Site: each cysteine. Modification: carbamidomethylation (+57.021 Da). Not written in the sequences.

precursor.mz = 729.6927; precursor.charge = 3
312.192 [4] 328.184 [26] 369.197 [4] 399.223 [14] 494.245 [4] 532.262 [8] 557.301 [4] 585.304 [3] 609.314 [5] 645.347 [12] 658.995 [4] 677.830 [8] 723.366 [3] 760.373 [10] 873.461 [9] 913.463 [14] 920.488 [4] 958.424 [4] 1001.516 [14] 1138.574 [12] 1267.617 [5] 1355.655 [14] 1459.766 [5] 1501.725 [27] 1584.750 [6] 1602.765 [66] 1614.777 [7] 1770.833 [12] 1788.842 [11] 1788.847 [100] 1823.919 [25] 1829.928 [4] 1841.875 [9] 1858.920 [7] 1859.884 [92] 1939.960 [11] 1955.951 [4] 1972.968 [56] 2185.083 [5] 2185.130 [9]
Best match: DVLAWTFSEHQLDLYHGR (prob. 99%)
Molecular formula: C100H143N27O29; Precursor mass error: +0.8 ppm; Explained intensity: 77%; From protein: Signal-induced proliferation-associated protein 1 (Sipa1, P46062); Protein positions: 631-648; Organism: Mus musculus; Precursor neutral mass: 2186.056 Da
Labelled peaks:
328.184 b3
369.197 y3
399.223 b4
532.262 y4
585.304 b5
645.347 y5
677.830 y11^2
760.373 y6
873.461 y7
1001.516 y8
1138.574 y9
1267.617 y10
1501.725 y12
1584.750 y13-18
1602.765 y13
1770.833 y14-18
1788.847 y14
1841.875 y15-18
1859.884 y15
1972.968 y16

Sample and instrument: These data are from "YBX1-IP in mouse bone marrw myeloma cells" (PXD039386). Organism of origin: Mus musculus. Experimental condition: material: bone marrow myeloma cells; treatment: immunoprecipitation with anti-YBX1 antibody; extract: YBX1 immunoprecipitate, in-gel trypsin digest. Proteins were proteolysed with trypsin. Instrument: Q Exactive HF; fragmentation: CID.